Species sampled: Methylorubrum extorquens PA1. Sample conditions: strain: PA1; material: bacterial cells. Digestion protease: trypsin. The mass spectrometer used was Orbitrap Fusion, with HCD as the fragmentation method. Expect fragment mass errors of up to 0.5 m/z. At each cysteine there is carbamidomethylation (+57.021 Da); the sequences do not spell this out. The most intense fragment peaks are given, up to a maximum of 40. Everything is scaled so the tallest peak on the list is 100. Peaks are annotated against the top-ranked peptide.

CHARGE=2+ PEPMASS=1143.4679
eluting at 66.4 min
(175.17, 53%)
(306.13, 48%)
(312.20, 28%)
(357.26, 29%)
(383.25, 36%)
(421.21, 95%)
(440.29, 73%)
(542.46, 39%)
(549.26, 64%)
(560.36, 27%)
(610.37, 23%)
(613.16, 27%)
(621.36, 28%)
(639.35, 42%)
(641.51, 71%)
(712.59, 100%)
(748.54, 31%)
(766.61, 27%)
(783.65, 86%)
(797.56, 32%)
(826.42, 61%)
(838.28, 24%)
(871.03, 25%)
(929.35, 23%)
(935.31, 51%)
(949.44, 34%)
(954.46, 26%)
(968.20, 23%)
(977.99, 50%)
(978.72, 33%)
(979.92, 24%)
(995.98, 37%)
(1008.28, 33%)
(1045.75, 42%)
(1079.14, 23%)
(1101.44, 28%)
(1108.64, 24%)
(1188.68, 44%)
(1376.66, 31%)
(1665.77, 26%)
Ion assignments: {"y1": 175.17, "y2": 306.13, "y3": 421.21, "y4": 549.26, "y6": 826.42, "y7": 954.46, "y8": 1101.44, "y9": 1188.68, "y11": 1376.66, "y13": 1665.77, "y18²⁺": 1079.14, "b6": 621.36, "b3-H2O": 312.20, "b4-H2O": 383.25, "b5-H2O": 440.29, "b9-H2O": 949.44}
ID: EVTAGYECGMSFQNYQDMR [0.99]
Calculated monoisotopic mass: 2284.9187 Da
Precursor mass error: +1.1 ppm
Explained intensity: 43%
Backbone bonds with an ion: 11 of 18
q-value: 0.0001
Source protein: Translation initiation factor IF-2 (infB, A0A2N9AQR3)
Protein positions: 954-972
Organism: Methylorubrum extorquens
Precursor neutral mass: 2284.921 Da
Order not shown by the fragments: V2-Y6, E7-C8, G9-M10, N14-Y15